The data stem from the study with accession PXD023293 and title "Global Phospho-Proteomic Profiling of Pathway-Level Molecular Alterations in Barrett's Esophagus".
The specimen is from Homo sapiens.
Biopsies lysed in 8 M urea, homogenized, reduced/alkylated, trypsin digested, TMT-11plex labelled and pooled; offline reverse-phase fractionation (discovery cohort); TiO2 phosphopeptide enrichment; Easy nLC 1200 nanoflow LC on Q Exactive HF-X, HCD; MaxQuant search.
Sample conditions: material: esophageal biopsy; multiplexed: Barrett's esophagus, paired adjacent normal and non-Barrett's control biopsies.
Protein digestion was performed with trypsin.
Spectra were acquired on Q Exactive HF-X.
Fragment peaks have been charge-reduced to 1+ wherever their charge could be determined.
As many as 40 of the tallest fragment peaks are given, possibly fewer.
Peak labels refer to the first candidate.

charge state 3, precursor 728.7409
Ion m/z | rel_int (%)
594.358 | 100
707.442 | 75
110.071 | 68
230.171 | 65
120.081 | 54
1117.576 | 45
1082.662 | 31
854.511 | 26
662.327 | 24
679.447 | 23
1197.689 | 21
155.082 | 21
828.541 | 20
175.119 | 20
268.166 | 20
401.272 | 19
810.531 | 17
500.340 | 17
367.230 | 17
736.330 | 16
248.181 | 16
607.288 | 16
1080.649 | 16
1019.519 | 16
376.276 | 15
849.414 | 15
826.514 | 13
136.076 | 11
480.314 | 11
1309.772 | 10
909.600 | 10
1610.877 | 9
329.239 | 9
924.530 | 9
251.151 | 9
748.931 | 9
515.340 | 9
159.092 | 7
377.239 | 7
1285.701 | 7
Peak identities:
- 175.119: y1 +R
- 607.288: y5
- 736.330: y6 +E
- 849.414: y7 +L
- 1019.519: y9 +GL
- 367.230: b1 +[TMT6plex]-H
- 480.314: b2 +L
- 594.358: b3 +N
- 707.442: b4 +L
- 854.511: b5 +F
- 679.447: a4
- 826.514: a5
- 155.082: int PG
- 268.166: int PGL
- 110.071: immonium H
- 120.081: immonium F
- 230.171: tag ion
Proposed peptide: [TMT6plex]-HLNLFLTPGLLEAETMR
Match confidence: confident, 99%
Chemical formula: C96[13C]4H163N24[15N]O27S
Share of listed intensity explained: 62%
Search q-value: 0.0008
From protein: Inositol 1,4,5-trisphosphate-gated calcium channel ITPR2 (ITPR2, Q14571)
Position in protein: 1259-1275
Species: Homo sapiens
Neutral mass: 2183.201 Da